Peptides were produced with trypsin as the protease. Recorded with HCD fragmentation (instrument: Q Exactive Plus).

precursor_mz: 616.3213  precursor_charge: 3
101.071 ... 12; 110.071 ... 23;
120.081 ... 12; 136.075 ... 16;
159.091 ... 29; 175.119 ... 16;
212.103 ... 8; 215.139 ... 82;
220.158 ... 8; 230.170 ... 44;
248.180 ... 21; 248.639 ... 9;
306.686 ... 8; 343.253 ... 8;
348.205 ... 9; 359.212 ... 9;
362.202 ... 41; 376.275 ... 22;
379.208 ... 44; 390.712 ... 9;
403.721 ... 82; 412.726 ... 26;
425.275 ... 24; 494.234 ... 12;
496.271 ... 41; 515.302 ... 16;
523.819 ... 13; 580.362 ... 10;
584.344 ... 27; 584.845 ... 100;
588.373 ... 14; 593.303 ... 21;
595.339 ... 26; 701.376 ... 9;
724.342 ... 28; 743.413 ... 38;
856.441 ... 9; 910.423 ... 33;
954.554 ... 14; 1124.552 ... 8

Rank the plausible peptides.
[TMT6plex]-EHVQTLWMVN[Deamidated]GFR [99%]

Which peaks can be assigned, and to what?
101.071 immonium Q, 110.071 immonium H, 120.081 immonium F, 159.091 immonium W, 175.119 y1, 215.139 int(TL), 230.170 intact tag, 248.639 b2²⁺, 359.212 b1, 362.202 b4²⁺, 379.208 y3, 403.721 b5-H2O²⁺, 412.726 b5²⁺, 494.234 y4, 496.271 b2, 593.303 y5, 595.339 b3, 724.342 y6, 910.423 y7, 1124.552 y9

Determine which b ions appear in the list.
b1, b2, b3, b4 and b5.